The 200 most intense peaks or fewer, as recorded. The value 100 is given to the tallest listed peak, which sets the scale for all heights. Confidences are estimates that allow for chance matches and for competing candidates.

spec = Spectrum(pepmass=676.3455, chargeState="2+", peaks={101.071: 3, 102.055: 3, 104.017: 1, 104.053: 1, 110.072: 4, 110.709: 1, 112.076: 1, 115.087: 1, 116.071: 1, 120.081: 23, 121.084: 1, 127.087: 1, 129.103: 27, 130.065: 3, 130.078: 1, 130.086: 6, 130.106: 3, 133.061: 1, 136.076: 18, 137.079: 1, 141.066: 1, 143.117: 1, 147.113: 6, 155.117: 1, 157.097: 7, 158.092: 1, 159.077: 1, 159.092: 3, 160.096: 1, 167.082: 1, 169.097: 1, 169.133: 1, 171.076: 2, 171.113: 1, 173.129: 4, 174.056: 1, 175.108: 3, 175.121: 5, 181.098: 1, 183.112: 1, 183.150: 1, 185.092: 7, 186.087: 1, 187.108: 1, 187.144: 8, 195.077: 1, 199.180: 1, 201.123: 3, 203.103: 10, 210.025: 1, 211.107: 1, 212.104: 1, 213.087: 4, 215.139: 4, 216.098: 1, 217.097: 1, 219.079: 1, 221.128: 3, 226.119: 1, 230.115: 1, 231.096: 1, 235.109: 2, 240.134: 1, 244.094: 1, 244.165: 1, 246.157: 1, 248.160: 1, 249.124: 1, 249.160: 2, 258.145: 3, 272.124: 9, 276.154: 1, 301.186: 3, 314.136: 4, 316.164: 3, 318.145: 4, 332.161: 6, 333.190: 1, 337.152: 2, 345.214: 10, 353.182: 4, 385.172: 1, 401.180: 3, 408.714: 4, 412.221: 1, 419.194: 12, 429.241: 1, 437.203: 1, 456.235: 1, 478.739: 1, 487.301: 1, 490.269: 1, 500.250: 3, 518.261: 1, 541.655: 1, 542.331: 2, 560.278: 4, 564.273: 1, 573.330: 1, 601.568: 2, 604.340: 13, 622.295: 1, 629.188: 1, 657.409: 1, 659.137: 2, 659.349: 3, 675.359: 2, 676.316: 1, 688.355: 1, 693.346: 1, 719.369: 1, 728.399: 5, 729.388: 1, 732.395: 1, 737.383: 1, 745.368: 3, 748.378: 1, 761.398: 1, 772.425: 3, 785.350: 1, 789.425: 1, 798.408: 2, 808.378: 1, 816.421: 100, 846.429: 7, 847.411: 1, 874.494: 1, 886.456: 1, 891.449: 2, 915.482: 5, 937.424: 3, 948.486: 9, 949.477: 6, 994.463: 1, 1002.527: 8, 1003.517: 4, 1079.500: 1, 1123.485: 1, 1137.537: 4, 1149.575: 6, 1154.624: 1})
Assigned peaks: {"175.121": "y1 +R", "333.190": "y3 +AS", "604.340": "y6 +TAV", "719.369": "y7 +D", "816.421": "y8 +P", "408.714": "y8++", "915.482": "y9 +V", "1002.527": "y10 +S", "203.103": "b2 +TT", "437.203": "b4 +FS", "158.092": "y1-NH3", "316.164": "y3-NH3", "798.408": "y8-H2O", "185.092": "b2-H2O", "332.161": "b3-H2O", "419.194": "b4-H2O", "518.261": "b5-H2O", "175.108": "a2", "141.066": "AS-H2O internal", "143.117": "AV-CO internal", "159.077": "AS internal", "169.097": "SV-H2O internal", "171.113": "AV internal", "187.108": "SV internal", "213.087": "PD internal", "217.097": "FS-H2O internal", "221.128": "TF-CO internal", "235.109": "FS internal", "240.134": "VAS-H2O internal", "249.124": "TF internal", "258.145": "VAS internal", "314.136": "PDT internal", "385.172": "PDTA internal", "120.081": "immonium F", "121.084": "immonium F isotope"}
Peptide candidates:
1) TTFSVPDTAVASR | 99%
Modifications: none | Explained intensity: 47% | Bonds covered: 8 of 12 | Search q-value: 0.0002 | Source protein: Uncharacterized protein (Tb10.389.0720, Q388W4) | Position in protein: 881-893 | Neutral mass: 1350.676 Da | Order not fixed by the main ion series: T8-V10, A11-S12

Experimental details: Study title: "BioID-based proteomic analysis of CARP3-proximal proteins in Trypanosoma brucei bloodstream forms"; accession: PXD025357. Material from Trypanosoma brucei was analysed. Recorded for this sample: material: cells; time: bloodstream form. Peptides were generated by digestion with trypsin. The peptides were measured on Q Exactive. Peaks come from MaxQuant's processed lists, in which most multiply charged fragments are given as 1+.